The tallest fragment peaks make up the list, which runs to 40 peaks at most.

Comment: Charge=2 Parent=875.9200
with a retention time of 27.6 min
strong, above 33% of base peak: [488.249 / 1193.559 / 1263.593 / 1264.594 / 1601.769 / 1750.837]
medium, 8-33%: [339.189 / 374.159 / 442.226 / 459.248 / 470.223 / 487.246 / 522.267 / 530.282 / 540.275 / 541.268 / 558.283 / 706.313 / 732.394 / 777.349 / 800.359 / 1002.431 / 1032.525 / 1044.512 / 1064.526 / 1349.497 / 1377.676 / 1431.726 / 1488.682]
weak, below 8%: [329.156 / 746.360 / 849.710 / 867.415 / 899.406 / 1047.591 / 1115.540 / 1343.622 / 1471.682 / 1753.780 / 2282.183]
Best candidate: TGTNIAPDEHVQPQLM
P(correct): 99%
Error: -5.8 ppm
Backbone bonds with an ion: 8 of 15
Protein: Pre-mRNA-splicing factor SLU7 (SLU7, O95391)
Residues: 145-160
Taxon: Homo sapiens
Neutral mass: 1749.825 Da
Matched peaks: 374.16 (b4), 459.25 (a5), 470.22 (b5-NH3), 487.25 (b5), 488.25 (y4), 530.28 (a6), 540.28 (b6-H2O), 541.27 (b6-NH3), 558.28 (b6), 706.31 (int. PDEHVQ), 746.36 (y13++), 867.42 (p-NH3++), 899.41 (b9), 1193.56 (y10), 1263.59 (b12), 1264.59 (y11), 1343.62 (b13-NH3), 1377.68 (y12), 1471.68 (b14-NH3), 1488.68 (b14), 1601.77 (b15), 1750.84 (p)

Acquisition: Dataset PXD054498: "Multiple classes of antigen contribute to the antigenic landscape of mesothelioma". The biological material was derived from Homo sapiens. Experimental condition: material: pleural effusion cells; clinical group: epithelioid malignant pleural mesothelioma; extract: HLA class I peptides (W6/32 immunoprecipitation). No protease was used to prepare these peptides. Recorded on Bruker Daltonics timsTOF series.